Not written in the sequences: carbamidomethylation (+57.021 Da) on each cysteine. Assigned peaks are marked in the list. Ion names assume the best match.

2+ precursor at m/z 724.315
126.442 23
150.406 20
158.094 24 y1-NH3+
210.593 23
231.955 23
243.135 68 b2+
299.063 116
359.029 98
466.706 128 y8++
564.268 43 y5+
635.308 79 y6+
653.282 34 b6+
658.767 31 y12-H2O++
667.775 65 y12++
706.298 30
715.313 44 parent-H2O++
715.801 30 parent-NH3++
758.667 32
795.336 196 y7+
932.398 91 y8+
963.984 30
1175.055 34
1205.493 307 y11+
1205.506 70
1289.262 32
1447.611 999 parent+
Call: LESGEHCASTSNR
Chance of being right: 99%
Alternative assignments: none close
Modified residues: only the fixed ones
Calculated monoisotopic mass: 1446.6158 Da
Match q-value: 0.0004
Protein: 3-isopropylmalate dehydratase large subunit (leuC, Q9HZA3)
Location: 425-437
Observed mass: 1446.615 Da

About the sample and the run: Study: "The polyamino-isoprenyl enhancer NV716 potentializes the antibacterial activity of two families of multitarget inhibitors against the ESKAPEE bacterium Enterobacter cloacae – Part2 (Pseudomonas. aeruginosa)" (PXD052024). The sample originates from Pseudomonas aeruginosa BWHPSA046. Sample conditions: strain: PAO1; material: total cell lysate; extract: streptavidin enrichment of desthiobiotin-clicked proteins. Proteolysis: trypsin. What were the spectra measured on? Q Exactive Plus. Fragment peaks have been charge-reduced to 1+ wherever their charge could be determined.